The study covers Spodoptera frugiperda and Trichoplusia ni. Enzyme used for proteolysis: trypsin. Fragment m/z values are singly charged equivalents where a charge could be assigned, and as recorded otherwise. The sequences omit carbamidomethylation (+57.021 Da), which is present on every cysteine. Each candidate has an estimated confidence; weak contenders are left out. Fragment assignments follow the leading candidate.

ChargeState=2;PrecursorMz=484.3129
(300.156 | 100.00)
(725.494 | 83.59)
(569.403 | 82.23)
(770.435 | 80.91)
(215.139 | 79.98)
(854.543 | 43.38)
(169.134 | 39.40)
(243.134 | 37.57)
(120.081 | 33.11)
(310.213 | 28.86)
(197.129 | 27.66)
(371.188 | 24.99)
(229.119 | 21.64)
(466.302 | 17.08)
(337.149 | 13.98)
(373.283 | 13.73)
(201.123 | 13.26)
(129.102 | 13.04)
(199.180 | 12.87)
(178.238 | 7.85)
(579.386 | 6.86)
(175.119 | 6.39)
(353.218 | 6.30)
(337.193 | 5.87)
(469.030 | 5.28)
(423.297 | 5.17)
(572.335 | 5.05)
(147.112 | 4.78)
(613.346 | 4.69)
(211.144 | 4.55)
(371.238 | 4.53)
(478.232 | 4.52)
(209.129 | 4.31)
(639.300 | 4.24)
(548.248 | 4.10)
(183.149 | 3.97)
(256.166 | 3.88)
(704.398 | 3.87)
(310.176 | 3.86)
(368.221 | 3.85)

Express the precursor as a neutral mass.
The expression (m/z − 1.00728) × 2 evaluates to 966.611 Da.

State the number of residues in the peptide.
9 amino acid residues.

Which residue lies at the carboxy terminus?
K, that is, lysine.

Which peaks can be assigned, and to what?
{"y1 +K": 147.112, "y3 +LI": 373.283, "y5 +PV": 569.403, "y7 +GV": 725.494, "y8 +E": 854.543, "b2 +LE": 243.134, "b3 +G": 300.156, "y1-18": 129.102, "a2": 215.139, "int VP-28": 169.134, "int VP": 197.129, "int PVL": 310.213, "int GVPV": 353.218, "int PVLI": 423.297}

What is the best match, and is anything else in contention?
LEGVPVLIK
Conf.: confident

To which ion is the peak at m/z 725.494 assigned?
m/z 725.494 corresponds to y7, i.e. the last 7 residues (GVPVLIK), charge 1+.

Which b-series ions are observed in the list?
b2 and b3.

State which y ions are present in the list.
y1, y3, y5, y7 and y8.